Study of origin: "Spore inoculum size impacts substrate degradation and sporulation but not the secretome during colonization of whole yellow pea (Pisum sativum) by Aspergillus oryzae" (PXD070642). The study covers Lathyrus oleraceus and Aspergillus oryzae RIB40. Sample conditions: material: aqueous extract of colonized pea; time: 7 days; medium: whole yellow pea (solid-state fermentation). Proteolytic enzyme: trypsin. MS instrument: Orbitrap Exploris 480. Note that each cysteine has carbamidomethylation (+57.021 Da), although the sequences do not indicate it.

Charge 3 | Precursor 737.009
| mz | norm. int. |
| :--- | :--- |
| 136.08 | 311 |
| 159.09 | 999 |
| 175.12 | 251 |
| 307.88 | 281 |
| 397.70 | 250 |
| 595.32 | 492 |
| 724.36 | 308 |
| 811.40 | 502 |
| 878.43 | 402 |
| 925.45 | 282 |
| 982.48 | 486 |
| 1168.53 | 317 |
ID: AVWINDVDQGEGNSESGYIR, fairly high
PTMs: none
Monoisotopic mass: 2208.0083 Da
Explained intensity: 81%
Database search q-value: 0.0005
Measured neutral mass: 2208.005 Da
Peak annotations:
- Y immonium, 136.08
- W immonium, 159.09
- y_1+, 175.12
- y_5+, 595.32
- y_6+, 724.36
- y_7+, 811.40
- y_8+, 925.45
- y_9+, 982.48
- y_11+, 1168.53